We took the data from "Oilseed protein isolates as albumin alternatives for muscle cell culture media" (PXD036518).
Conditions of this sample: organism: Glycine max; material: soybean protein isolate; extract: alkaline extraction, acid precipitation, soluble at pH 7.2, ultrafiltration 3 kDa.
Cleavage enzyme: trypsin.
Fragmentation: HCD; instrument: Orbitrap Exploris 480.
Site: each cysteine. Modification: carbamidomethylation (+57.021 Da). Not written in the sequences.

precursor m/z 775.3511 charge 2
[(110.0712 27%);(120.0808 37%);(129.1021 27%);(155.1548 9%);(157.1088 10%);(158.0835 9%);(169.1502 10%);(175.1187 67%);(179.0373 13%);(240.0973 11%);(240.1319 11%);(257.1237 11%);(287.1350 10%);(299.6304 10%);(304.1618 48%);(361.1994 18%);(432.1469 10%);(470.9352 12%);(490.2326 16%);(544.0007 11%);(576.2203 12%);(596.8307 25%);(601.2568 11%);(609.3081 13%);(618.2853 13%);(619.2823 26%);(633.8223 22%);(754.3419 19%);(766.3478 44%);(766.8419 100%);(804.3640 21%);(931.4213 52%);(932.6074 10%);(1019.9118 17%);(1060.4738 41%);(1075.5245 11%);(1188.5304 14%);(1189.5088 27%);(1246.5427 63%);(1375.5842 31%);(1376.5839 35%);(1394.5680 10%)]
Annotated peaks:
175.12 y1
304.16 y2
618.29 y5
931.42 y8
1189.51 y10
361.20 b3
490.23 b4
619.28 b5
804.36 b7
1060.47 b9
1246.54 b11
1375.58 b12
157.11 y1-H2O
287.14 y2-NH3
601.26 y5-NH3
766.35 precursor-H2O++
766.84 precursor-NH3++
257.12 int(QQ)
120.08 F immonium
1376.58 b12 isotope
First choice: FGREEGQQQGEER (0.99)
Calculated monoisotopic mass: 1548.6917 Da
Matched intensity: 69%
Bonds covered: 8 of 12
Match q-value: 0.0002
Residues the ladder does not order: F1-R3, G6-Q7, G10-E11